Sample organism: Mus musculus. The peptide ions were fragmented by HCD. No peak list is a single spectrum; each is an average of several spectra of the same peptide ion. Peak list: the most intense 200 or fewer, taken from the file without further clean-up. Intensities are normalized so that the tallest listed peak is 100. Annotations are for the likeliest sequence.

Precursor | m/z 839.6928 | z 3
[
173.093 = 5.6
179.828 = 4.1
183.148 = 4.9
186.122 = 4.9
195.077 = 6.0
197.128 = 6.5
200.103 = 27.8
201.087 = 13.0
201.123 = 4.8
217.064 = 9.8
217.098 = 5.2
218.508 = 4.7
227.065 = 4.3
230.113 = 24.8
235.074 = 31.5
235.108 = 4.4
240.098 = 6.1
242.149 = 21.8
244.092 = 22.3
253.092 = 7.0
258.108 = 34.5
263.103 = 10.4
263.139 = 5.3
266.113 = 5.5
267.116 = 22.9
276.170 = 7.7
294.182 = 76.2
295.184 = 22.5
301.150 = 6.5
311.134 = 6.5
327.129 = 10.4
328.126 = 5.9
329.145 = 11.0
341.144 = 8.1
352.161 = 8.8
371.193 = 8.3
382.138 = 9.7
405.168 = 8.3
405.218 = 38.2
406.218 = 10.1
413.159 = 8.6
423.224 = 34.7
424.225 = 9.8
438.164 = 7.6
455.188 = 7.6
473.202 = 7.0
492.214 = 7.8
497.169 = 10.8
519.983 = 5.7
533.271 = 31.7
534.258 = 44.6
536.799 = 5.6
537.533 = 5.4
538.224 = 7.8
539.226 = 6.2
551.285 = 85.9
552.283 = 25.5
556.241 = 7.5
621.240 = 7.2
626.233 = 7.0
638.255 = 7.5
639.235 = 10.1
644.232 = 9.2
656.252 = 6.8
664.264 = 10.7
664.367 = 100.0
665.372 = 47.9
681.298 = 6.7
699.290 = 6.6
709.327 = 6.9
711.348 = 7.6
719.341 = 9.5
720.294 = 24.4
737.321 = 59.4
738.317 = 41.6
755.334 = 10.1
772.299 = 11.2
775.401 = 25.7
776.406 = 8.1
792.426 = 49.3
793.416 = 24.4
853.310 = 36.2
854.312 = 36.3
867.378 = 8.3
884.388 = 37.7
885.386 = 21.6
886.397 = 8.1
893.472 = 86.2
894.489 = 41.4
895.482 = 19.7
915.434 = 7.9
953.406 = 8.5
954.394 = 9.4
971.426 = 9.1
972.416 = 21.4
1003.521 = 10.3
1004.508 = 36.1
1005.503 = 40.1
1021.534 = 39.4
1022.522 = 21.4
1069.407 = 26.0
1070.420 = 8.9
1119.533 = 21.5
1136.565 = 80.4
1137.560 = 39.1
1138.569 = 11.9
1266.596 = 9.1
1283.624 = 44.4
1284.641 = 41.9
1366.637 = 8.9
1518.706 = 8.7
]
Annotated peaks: y5 = 664.367, y7 = 893.472, y4 = 551.285, y9 = 1136.565, y2 = 294.182, y6 = 792.426, y5 iso1 = 665.372, y4-NH3 = 534.258, y10 = 1283.624, y10 iso1 = 1284.641, y7 iso1 = 894.489, y8-NH3 iso1 = 1005.503, y8 = 1021.534, y9 iso1 = 1137.560, y3-H2O = 405.218, b9 iso1 = 854.312, b9 = 853.310, y8-NH3 = 1004.508, y3 = 423.224, internal QE = 258.108, y4-H2O = 533.271, internal SM(ox) = 235.074, b3 = 200.103, b11-H2O = 1069.407, y6-NH3 = 775.401, y4 iso1 = 552.283, internal QT = 230.113, y6 iso1 = 793.416, y2 iso1 = 295.184, internal DQ = 244.092, internal QI = 242.149, y9-NH3 = 1119.533, y8 iso1 = 1022.522, y7 iso2 = 895.482, internal AE = 201.087, y9 iso2 = 1138.569, b4 = 329.145, internal SM(ox)FD = 497.169, internal FD = 263.103, y8-H2O = 1003.521, y3-H2O iso1 = 406.218, b9-H3PO4 = 755.334, internal SM(ox)-H2O = 217.064, y3 iso1 = 424.225, internal FSM(ox) = 382.138, y10-NH3 = 1266.596, b11-H2O iso1 = 1070.420, internal IQE = 371.193, y6-NH3 iso1 = 776.406, internal FDQT = 492.214, y2-H2O = 276.170, b6-H2O = 455.188, b6 = 473.202, a4 = 301.150, b4-H2O = 311.134, internal QE-H2O = 240.098, internal AE-CO = 173.093, internal FS-H2O = 217.098, internal FS = 235.108
Sequence: AGAEGSS(ph)NVFSM(ox)FDQTQIQEFK - 0.70 / AGAEGS(ph)SNVFSM(ox)FDQTQIQEFK - 0.25
The peaks do not settle the modification site.
Source protein: Myosin regulatory light chain 11 (Myl11, P97457)
Residues: 10-31
Species: Mus musculus